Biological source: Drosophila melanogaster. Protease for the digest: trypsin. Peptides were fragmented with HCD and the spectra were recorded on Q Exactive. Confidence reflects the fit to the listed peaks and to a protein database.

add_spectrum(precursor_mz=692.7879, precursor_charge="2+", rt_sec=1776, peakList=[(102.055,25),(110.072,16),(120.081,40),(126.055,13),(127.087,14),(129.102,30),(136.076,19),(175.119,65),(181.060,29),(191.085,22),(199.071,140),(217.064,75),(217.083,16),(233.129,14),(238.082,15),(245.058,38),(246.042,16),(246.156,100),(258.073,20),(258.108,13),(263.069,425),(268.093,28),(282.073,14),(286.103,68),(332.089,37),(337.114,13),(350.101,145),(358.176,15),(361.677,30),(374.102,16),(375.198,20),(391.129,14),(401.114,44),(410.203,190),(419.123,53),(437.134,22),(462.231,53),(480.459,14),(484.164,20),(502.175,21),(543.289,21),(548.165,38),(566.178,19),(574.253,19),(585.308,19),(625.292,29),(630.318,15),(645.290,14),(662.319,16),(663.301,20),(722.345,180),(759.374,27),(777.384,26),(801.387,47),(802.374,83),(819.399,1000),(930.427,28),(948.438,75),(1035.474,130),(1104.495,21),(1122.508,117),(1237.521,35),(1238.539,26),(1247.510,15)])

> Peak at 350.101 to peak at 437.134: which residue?
For a gap of 87.033, the match is serine (S), with residue mass 87.032.

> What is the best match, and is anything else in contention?
M[Oxidation]DSSEPPYSEAR (prob. 99%)

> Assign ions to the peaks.
mz,ion
102.055,immonium E
136.076,immonium Y
175.119,y1
199.071,b2-CH4SO
217.083,internal SE
245.058,b2-H2O
246.156,y2
263.069,b2
286.103,b3-CH4SO
332.089,b3-H2O
350.101,b3
358.176,y3-NH3
361.677,y6 2+
375.198,y3
410.203,y7 2+
419.123,b4-H2O
437.134,b4
462.231,y4
502.175,b5-CH4SO
548.165,b5-H2O
566.178,b5
574.253,internal PPYSE
625.292,y5
645.290,internal PPYSEA
722.345,y6
801.387,y7-H2O
802.374,y7-NH3
819.399,y7
930.427,y8-H2O
948.438,y8
1035.474,y9
1104.495,y10-H2O
1122.508,y10
1237.521,y11

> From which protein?
Elongation factor 1-alpha 1 (eEF1alpha1, P08736), residues 155 to 166.

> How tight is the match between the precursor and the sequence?
The m/z should be 692.7879 in theory, so the error is 0.0 ppm.

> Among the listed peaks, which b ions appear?
b2, b3, b4 and b5.

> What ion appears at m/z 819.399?
m/z 819.399 is due to y7, that is, the last 7 residues (PPYSEAR), charge 1+.